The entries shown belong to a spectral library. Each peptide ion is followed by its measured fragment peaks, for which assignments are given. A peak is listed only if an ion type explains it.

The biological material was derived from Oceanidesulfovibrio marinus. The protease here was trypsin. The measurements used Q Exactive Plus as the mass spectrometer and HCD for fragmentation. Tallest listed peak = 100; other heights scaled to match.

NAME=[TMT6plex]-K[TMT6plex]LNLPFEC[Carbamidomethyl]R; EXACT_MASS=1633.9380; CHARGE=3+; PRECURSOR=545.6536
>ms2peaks
102.06: 4 = immonium E
112.09: 5 = immonium R-NH3
120.08: 3 = immonium F
133.04: 10 = immonium C(cam)
158.09: 11 = y1-NH3
175.12: 29 = y1
217.13: 5 = int(PF-CO)
230.17: 22 = cleaved tag
245.13: 4 = int(PF)
294.22: 24 = b1^2
318.12: 14 = y2-NH3
335.15: 79 = y2
350.76: 12 = b2^2
354.66: 6 = y5^2
374.17: 7 = int(PFE)
407.78: 100 = b3^2
464.32: 54 = b4^2
512.85: 7 = b5^2
539.64: 6 = parent-H2O^3
539.98: 20 = parent-NH3^3
586.38: 23 = b6^2
587.43: 3 = b1
611.26: 7 = y4
642.39: 6 = b7-NH3^2
650.90: 52 = b7^2
691.29: 3 = y5-NH3
708.31: 56 = y5
730.92: 9 = b8^2
814.55: 6 = b3
821.40: 8 = y6
927.63: 5 = b4
935.44: 7 = y7
1048.53: 4 = y8
END
Assignment confidence: 99%